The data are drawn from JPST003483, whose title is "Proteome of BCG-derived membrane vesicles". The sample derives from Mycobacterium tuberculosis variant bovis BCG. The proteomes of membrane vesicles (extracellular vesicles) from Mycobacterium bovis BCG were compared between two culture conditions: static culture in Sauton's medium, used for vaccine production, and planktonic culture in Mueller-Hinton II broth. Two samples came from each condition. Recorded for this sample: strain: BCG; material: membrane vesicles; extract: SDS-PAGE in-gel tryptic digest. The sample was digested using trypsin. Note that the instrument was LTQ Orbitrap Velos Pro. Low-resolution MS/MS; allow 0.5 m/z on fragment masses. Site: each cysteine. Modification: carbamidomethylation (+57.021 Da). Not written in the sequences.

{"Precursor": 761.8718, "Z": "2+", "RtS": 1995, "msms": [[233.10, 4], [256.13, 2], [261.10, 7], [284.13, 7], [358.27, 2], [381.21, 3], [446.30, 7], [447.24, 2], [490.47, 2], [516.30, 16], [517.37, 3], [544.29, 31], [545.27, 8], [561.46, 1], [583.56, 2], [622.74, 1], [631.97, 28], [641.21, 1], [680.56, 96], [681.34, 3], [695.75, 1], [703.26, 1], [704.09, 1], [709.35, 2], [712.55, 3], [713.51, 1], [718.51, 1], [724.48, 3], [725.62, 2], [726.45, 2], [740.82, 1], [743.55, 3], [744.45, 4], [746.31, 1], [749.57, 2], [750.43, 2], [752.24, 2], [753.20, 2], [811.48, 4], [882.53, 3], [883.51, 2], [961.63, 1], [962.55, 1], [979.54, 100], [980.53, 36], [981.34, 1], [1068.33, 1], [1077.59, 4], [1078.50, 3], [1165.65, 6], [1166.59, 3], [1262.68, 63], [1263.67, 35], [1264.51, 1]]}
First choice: YPPWPASYDASLR (confidence 99%)
Mods: none; Mass error: +2.5 ppm; Share of listed intensity explained: 89%; Backbone bonds with an ion: 8 of 12; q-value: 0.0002; Neutral mass: 1521.729 Da
Fragment annotation: 446.30 [y4], 724.48 [y6], 811.48 [y7], 882.53 [y8], 979.54 [y9], 490.47 [y9++], 1165.65 [y10], 1262.68 [y11], 631.97 [y11++], 680.56 [y12++], 261.10 [b2], 544.29 [b4], 712.55 [b6], 1077.59 [b9], 233.10 [a2], 516.30 [a4], 447.24 [y4 isotope], 545.27 [b4 isotope], 713.51 [b6 isotope], 725.62 [y6 isotope], 883.51 [y8 isotope], 980.53 [y9 isotope], 1078.50 [b9 isotope], 1166.59 [y10 isotope], 1263.67 [y11 isotope]